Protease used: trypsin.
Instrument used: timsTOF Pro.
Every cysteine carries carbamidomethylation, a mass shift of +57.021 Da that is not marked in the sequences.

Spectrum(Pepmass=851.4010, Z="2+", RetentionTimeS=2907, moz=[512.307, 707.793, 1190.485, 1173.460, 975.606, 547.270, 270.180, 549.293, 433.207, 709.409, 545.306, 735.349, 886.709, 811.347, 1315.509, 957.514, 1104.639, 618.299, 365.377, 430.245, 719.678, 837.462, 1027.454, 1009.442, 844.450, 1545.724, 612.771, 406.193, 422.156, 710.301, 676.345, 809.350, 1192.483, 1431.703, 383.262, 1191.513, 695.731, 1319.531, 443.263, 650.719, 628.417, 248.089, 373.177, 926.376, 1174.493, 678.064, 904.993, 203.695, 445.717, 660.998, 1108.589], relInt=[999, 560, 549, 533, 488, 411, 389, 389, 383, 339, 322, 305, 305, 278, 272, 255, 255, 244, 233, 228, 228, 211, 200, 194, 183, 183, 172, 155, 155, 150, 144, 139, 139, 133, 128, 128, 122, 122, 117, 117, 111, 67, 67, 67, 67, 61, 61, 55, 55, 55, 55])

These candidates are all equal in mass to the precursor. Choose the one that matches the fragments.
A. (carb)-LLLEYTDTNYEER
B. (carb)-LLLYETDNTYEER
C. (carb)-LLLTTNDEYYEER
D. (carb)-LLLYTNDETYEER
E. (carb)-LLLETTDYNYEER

(A)

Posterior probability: 0.85
Labelled peaks: b4 = 512.307; y11-H2O^2 = 707.793; y9 = 1190.485; y9-NH3 = 1173.460; b2 = 270.180; y3 = 433.207; y6 = 811.347; y12 = 1545.724; LEY internal = 406.193; YEE internal = 422.156; y5 = 710.301; b3 = 383.262; y10 = 1319.531; y7 = 926.376